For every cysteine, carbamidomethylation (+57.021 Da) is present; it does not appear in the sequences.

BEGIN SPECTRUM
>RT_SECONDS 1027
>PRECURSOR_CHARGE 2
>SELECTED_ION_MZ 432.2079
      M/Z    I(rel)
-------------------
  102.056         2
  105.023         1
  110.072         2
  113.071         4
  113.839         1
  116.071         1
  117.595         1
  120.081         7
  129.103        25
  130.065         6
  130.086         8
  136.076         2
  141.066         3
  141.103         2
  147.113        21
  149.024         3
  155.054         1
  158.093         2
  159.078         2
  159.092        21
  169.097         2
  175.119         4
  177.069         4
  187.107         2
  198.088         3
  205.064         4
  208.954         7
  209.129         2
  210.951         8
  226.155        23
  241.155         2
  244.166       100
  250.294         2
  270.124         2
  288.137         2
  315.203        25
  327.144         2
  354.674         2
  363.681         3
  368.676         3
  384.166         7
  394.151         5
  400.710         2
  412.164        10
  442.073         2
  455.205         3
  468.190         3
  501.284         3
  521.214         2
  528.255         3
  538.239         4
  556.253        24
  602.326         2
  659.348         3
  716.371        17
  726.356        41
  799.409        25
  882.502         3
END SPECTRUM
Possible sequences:
- M[Oxidation]GGTWAPK	0.99
PTMs: oxidation on M1
Precursor error: +0.6 ppm
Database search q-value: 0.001
Protein match: 40S ribosomal protein S4 (ACA1_097000, L8GJ32)
Neutral mass: 862.401 Da
Residues whose order the peaks leave open: none
Peak annotations:
| m/z | ion |
|---|---|
| 244.17 | y2 |
| 129.10 | y1-18 |
| 315.20 | y3 |
| 556.25 | b6-64 |
| 226.16 | y2-18 |
| 159.09 | Imm-W |
| 147.11 | y1 |
| 716.37 | y7 |
| 130.09 | y1-17 |
| 177.07 | a2 |
| 205.06 | b2 |
| 141.07 | b2-64 |
| 198.09 | b3-64 |
| 501.28 | y4 |
| 659.35 | y6 |
| 602.33 | y5 |
| 169.10 | internal-AP |
| 141.10 | internal-AP-28 |
| 159.08 | internal-GT |

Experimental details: Derived from Acanthamoeba castellanii str. Neff. The sample: strain: Neff; material: purified mature cyst walls. The proteins were cleaved with trypsin.